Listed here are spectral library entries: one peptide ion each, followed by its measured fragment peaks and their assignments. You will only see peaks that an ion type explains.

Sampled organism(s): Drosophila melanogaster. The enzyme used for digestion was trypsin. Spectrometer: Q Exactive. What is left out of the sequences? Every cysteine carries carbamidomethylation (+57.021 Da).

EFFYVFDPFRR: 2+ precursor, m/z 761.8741
peak 120.0809 5.1 = immonium F
peak 136.0758 1.5 = immonium Y
peak 175.1194 3.9 = y1+
peak 249.1239 4.4 = a2+
peak 277.1172 2.4 = b2+
peak 424.1879 2.2 = b3+
peak 558.3156 1.4 = y4-NH3+
peak 575.3411 16.6 = y4+
peak 587.2531 1.6 = b4+
peak 686.3179 1.6 = b5+
peak 820.4082 1.8 = y6-NH3+
peak 948.4180 1.3 = b7+
peak 1393.7039 1.6 = y10+
peak 1522.7439 100.0 = precursor+
Reliability: confident

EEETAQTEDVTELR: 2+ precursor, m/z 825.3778
peak 102.0545 16.3 = a1+
peak 175.1187 28.3 = y1+
peak 231.0966 20.3 = a2+
peak 241.0818 28.8 = b2-H2O+
peak 259.0928 19.5 = b2+
peak 288.2033 33.5 = y2+
peak 471.1729 16.6 = b4-H2O+
peak 518.2875 17.7 = y4+
peak 732.3887 20.0 = y6+
peak 861.4288 28.0 = y7+
peak 962.4700 100.0 = y8+
peak 1090.5271 23.9 = y9+
Reliability: confident